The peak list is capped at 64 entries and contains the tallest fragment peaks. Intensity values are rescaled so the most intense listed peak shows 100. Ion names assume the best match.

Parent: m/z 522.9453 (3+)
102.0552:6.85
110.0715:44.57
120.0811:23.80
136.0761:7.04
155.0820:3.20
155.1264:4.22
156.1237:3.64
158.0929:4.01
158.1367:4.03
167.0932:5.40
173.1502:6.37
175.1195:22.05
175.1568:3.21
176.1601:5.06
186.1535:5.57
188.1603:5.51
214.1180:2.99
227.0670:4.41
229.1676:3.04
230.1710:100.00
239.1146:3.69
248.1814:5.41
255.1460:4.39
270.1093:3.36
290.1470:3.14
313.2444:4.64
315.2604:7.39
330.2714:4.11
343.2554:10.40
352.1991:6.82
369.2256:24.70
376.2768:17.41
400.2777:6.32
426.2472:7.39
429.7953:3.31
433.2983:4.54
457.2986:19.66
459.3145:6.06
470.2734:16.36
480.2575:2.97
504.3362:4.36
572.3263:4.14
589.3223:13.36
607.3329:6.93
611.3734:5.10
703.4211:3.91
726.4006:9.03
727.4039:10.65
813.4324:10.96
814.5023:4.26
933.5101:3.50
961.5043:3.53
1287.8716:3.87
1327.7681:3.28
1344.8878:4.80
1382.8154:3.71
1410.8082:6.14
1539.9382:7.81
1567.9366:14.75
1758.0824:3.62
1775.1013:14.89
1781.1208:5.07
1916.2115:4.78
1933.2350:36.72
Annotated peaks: intact tag 230.17, imm H 110.07, y3 369.23, imm F 120.08, y1 175.12, b3 457.30, y4 470.27, y5-H2O 589.32, b7 813.43, b1 343.26, b6 726.40, a1 315.26, y5 607.33, y3-NH3 352.20, b2 400.28, b5 611.37, y2-NH3 255.15, y1-NH3 158.09, internal-PGD 270.11
Best hit: [TMT6plex]-LGGPGDSFHTPPR, 0.99
Modified residues: a TMT 6/10/11-plex tag on the N-terminus; Elemental formula: C67[13C]4H108N19[15N]O20; Explained intensity: 55%; Bonds covered: 10 of 12; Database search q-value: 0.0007; Source protein: Alpha-L-iduronidase (IDUA, P35475); Residues: 218-230; Protein's organism: Homo sapiens

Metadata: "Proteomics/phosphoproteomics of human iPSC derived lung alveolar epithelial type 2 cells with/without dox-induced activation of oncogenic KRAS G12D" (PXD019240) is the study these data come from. Origin (species): Homo sapiens. Sample details: strain: iPSC line with NKX2-1 GFP and SFTPC tdTomato reporters; material: iPSC-derived alveolar epithelial type 2 cells; genotype: doxycycline-inducible KRAS G12D in AAVS1; extract: whole proteome; tmt mix: doxycycline vs vehicle. Digested with trypsin. Spectra were acquired on Q Exactive HF-X. The peak lists were processed by MaxQuant, which moves fragments of known charge to their 1+ m/z.